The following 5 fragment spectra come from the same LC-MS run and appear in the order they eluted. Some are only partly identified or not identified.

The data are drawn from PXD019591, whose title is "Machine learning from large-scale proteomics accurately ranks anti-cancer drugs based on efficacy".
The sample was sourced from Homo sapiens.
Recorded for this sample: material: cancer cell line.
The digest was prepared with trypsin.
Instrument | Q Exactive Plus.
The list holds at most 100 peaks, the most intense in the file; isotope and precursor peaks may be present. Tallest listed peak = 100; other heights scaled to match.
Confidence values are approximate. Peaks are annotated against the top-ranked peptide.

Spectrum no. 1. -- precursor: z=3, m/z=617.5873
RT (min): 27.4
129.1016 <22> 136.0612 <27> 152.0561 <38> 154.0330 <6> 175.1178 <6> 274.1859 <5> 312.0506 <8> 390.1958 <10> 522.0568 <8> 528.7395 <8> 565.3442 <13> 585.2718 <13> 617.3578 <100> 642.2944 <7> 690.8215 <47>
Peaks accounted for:
175.1178 → y1 +R
274.1859 → y2 +V
585.2718 → y9²⁺
642.2944 → y10²⁺ +N
690.8215 → y11²⁺ +P
Candidate: TS(ph)SDPNLNNHC(cam)QEVR
Reliability: long shot, 35%
Runners-up: T(ph)SSDPNLNNHC(cam)QEVR, long shot, 25%; TSS(ph)DPNLNNHC(cam)QEVR, long shot, 25%
Species: Homo sapiens
Neutral mass: 1849.740 Da

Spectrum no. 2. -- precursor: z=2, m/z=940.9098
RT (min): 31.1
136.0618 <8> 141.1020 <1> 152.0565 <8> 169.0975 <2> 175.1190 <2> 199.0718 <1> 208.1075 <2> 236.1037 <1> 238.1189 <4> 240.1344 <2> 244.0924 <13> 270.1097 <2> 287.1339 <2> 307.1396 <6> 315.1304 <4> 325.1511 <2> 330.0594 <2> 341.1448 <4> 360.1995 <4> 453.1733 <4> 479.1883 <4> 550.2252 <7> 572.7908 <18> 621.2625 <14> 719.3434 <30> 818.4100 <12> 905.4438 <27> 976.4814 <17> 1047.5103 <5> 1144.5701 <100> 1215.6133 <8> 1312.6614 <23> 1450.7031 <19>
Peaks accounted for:
175.1190 → y1 +R
360.1995 → y4 +GGA
719.3434 → y8
818.4100 → y9 +V
905.4438 → y10 +S
976.4814 → y11 +A
1047.5103 → y12 +A
1144.5701 → y13 +P
572.7908 → y13²⁺
1215.6133 → y14 +A
1312.6614 → y15 +P
244.0924 → b3 +GDA
315.1304 → b4 +A
287.1339 → a4
141.1020 → int. PA-CO
169.0975 → int. PA
240.1344 → int. APA
Candidate: GDAASS(ph)PAPAASVGSSQGGAR
Reliability: likely, 75%
Runners-up: GDAAS(ph)SPAPAASVGSSQGGAR, long shot, 25%
Species: Homo sapiens
Neutral mass: 1879.805 Da

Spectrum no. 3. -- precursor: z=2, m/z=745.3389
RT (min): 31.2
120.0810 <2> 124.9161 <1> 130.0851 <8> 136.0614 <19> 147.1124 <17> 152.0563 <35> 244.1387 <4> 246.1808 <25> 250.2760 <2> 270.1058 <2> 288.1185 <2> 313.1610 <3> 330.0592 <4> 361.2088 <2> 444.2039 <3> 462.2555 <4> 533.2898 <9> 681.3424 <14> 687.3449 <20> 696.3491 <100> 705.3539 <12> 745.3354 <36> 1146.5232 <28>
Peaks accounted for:
147.1124 → y1 +K
246.1808 → y2 +V
361.2088 → y3 +D
462.2555 → y4 +T
533.2898 → y5 +A
244.1387 → b2 +RS
130.0851 → y1-NH3
313.1610 → b3-H3PO4
444.2039 → b4-H3PO4
1146.5232 → b12-H3PO4
696.3491 → precursor-H3PO4²⁺
745.3354 → precursor²⁺
270.1058 → int. ATD-H2O
288.1185 → int. ATD
Candidate: RSS(ph)MGSTAVATDVK
Reliability: likely, 75%
Runners-up: RSSMGS(ph)TAVATDVK, long shot, 10%; RS(ph)SMGSTAVATDVK, long shot, 5%; RSSMGST(ph)AVATDVK, long shot, 5%
Species: Homo sapiens
Neutral mass: 1488.663 Da

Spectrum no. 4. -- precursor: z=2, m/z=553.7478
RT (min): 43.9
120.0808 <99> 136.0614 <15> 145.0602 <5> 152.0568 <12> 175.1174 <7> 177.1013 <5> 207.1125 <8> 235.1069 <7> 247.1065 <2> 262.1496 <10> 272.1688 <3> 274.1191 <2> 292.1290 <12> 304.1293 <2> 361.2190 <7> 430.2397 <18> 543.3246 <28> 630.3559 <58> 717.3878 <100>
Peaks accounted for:
175.1174 → y1 +R
262.1496 → y2 +S
361.2190 → y3 +V
145.0602 → b2 +SG
292.1290 → b3 +F
430.2397 → y4-H3PO4
543.3246 → y5-H3PO4
272.1688 → y5-H3PO4²⁺
630.3559 → y6-H3PO4
717.3878 → y7-H3PO4
274.1191 → b3-H2O
207.1125 → int. FS-CO
235.1069 → int. FS
120.0808 → immonium F
Candidate: SGFSSIS(ph)VSR
Reliability: very likely, 95%
Runners-up: none close
Neutral mass: 1105.481 Da

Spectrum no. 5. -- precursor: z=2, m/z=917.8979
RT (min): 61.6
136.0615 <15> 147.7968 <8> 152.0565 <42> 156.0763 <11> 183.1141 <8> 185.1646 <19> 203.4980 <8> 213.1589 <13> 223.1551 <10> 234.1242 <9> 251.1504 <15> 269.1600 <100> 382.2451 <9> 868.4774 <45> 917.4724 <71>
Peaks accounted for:
269.1600 → y2 +HI
382.2451 → y3 +L
213.1589 → b2 +LV
251.1504 → y2-H2O
185.1646 → a2
Candidate: LVS(ph)FHDDSDEDLLHI
Reliability: long shot, 30%
Runners-up: LVSFHDDS(ph)DEDLLHI, long shot, 25%
Neutral mass: 1833.781 Da